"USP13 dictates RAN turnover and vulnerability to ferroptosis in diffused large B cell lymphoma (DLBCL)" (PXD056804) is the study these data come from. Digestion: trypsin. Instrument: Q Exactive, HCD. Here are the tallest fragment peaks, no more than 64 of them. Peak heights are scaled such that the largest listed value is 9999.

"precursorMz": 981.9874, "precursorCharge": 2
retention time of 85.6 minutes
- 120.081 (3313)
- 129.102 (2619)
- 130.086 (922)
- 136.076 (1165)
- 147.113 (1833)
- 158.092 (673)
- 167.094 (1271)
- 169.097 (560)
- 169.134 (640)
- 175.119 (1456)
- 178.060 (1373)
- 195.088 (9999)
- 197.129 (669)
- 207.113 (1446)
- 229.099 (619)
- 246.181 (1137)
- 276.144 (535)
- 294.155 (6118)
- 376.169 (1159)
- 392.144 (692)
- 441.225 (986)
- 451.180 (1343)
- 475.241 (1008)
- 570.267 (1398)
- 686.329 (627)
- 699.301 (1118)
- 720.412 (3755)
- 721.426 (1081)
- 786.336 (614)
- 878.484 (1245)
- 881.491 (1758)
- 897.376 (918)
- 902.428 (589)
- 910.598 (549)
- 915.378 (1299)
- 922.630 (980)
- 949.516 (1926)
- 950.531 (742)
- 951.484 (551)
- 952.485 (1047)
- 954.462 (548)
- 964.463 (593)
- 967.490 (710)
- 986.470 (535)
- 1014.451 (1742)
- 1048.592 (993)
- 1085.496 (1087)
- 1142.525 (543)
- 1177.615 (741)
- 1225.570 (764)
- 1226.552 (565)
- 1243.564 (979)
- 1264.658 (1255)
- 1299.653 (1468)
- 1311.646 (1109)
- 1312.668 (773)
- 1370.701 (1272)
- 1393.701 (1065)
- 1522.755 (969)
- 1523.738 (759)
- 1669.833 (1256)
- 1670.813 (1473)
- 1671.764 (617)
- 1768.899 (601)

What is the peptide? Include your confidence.
GHVFEESQ[Deamidated]VAGTPMFVVK (confidence 0.99)

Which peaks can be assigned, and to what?
195.088 b2, 294.155 b3, 720.412 y6, 120.081 imm F, 129.102 y1-18, 949.516 y9, 147.113 y1, 1014.451 b9, 1670.813 y15+i, 570.267 b5, 915.378 b8, 167.094 a2, 1669.833 y15, 1264.658 y12, 878.484 y8, 376.169 internal PMF, 246.181 y2, 699.301 b6, 1085.496 b10, 721.426 y6+i, 1393.701 y13, 475.241 internal PMFV, 1048.592 y10, 441.225 b4, 1243.564 b12, 1522.755 y14, 130.086 y1-17, 897.376 b8-18, 1225.570 b12-18, 1523.738 y14+i, 950.531 y9+i, 1177.615 y11, 229.099 internal PM, 786.336 b7, 1768.899 y16, 1226.552 b12-17, 1142.525 b11, 276.144 b3-18, 986.470 a9

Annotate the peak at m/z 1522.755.
It is y14 at m/z 1522.755: the last 14 residues (EESQVAGTPMFVVK), charge 1+.

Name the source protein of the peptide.
Elongation factor 2 (EEF2, P13639), residues 768 to 785.

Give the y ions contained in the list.
y1, y2, y6, y8, y9, y10, y11, y12, y13, y14, y15 and y16.